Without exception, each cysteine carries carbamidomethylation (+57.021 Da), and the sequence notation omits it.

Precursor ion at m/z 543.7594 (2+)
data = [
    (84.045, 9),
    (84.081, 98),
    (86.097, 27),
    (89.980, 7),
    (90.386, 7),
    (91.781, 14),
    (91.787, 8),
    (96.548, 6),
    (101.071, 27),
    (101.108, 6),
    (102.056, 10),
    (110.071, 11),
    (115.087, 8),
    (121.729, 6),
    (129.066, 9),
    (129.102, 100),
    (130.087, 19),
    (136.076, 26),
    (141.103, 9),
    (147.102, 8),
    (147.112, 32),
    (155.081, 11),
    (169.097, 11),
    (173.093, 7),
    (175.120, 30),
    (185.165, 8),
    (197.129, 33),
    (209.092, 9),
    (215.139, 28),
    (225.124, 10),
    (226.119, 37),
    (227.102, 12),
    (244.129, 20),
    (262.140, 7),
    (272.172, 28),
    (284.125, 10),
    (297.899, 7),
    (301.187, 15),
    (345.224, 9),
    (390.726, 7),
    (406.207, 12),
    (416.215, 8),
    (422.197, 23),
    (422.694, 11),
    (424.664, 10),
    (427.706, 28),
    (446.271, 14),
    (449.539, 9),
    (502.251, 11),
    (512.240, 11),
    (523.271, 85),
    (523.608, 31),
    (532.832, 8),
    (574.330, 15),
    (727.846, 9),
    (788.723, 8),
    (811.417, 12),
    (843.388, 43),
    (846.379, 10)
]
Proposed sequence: KDPAYSYDK, secure, 99%
Molecular formula: C49H71N11O17
Calculated monoisotopic mass: 1085.5029 Da
Error: +1.2 ppm
Cleavages seen: 4 of 8
Protein: Retinal-specific phospholipid-transporting ATPase ABCA4 (Abca4, O35600)
Protein positions: 356-364
Organism: Mus musculus
Precursor neutral mass: 1085.504 Da
Residues the ladder does not order: K1-D2, P3-Y5, S6-Y7
Interpreted peaks:
ion	m/z
y1+	147.112
y2+	262.140
y4+	512.240
y7+	843.388
y7++	422.197
b2+	244.129
y1-H2O+	129.102
y1-NH3+	130.087
b2-H2O+	226.119
b2-NH3+	227.102
a1+	101.108
internal DPA	284.125
Imm-K-NH3	84.081
Imm-Y	136.076

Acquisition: Sampled organism(s): Mus musculus. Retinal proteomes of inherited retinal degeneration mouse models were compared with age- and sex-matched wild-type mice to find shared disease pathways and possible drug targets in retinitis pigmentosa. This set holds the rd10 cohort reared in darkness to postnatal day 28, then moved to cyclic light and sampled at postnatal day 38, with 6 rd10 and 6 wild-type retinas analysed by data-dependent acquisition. Protease for the digest: trypsin. The mass spectrometer used was Q Exactive, with HCD as the fragmentation method.